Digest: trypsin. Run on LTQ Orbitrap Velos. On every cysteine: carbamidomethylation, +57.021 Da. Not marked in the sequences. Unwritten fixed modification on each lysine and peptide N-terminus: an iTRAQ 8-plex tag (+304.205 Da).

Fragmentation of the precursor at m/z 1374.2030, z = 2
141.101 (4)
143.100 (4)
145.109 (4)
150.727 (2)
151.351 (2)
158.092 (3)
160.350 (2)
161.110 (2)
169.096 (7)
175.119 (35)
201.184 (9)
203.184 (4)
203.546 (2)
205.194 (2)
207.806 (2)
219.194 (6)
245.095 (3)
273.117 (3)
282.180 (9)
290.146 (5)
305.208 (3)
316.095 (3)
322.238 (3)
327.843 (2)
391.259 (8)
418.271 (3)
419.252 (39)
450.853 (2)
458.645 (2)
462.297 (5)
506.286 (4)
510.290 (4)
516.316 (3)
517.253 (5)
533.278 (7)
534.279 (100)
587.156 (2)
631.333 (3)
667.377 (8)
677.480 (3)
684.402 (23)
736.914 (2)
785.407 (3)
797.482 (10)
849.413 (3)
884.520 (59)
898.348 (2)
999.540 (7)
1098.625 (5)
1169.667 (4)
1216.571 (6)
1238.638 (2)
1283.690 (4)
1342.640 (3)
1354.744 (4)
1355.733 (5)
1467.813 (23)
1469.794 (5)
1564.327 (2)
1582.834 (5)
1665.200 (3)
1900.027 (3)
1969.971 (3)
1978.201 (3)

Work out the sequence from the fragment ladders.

With a charge of 2+, the precursor at m/z 1374.2030 amounts to 2746.391 Da as a neutral molecule.

Reading from the C-terminal end, the y series starts at water plus a proton (19.018):
y1 175.119: +156.101 = R
y2 290.146: +115.027 = D
y4 516.316: +226.170 = a mass that would fit L/I + L/I
y6 684.402: +168.086 = a gap consistent with A + P
y7 797.482: +113.080 = L/I
y8 884.520: +87.038 = S
y9 999.540: +115.020 = D
y10 1098.625: +99.085 = V
y11 1169.667: +71.042 = A
y12 1283.690: +114.023 = N
y13 1354.744: +71.054 = A
y14 1467.813: +113.069 = L/I
y15 1582.834: +115.021 = D
From: last y ion; to: whole peptide (MH+); difference: 1164.56 = a stretch of undetermined residues

Beginning at a proton (1.007), read the b ions from the N-terminus:
b1 419.252: +418.245 = N with the terminal +304.21
b2 534.279: +115.027 = D
b3 631.333: +97.054 = P
b5 849.413: +218.080 = a gap consistent with A + M(+15.99), or M + S

The complement of y 1582.834 lies 316.16 from b 849.413: a stretch of undetermined residues

What the steps support is NDP<gap 218.080><gap 316.16>DLANAVDSL<gap 168.086><gap 226.170>DR; they leave the rest open. Each L may be isoleucine.

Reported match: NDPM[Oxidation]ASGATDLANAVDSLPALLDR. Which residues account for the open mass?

The gap of 218.080 is M[Oxidation]A, calculated 218.073.
The gap of 316.16 is SGAT, calculated 316.138.
The gap of 168.086 is PA, calculated 168.090.
The gap of 226.170 is LL, calculated 226.168.
Total: 2746.375 Da calculated, 2746.391 Da from the precursor.

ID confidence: 0.99
Annotated peaks: 175.12 y1, 290.15 y2, 516.32 y4, 684.40 y6, 797.48 y7, 884.52 y8, 999.54 y9, 1098.63 y10, 1169.67 y11, 1283.69 y12, 1354.74 y13, 1467.81 y14, 1582.83 y15, 419.25 b1, 534.28 b2, 631.33 b3, 849.41 b5, 158.09 y1-NH3, 273.12 y2-NH3, 667.38 y6-NH3, 517.25 b2-NH3, 785.41 b5-CH4SO, 1216.57 b10-CH4SO, 391.26 a1, 506.29 a2, 141.10 int(PA-CO), 169.10 int(PA), 245.10 int(PM[Oxidation]), 282.18 int(LPA), 510.29 int(PALLD)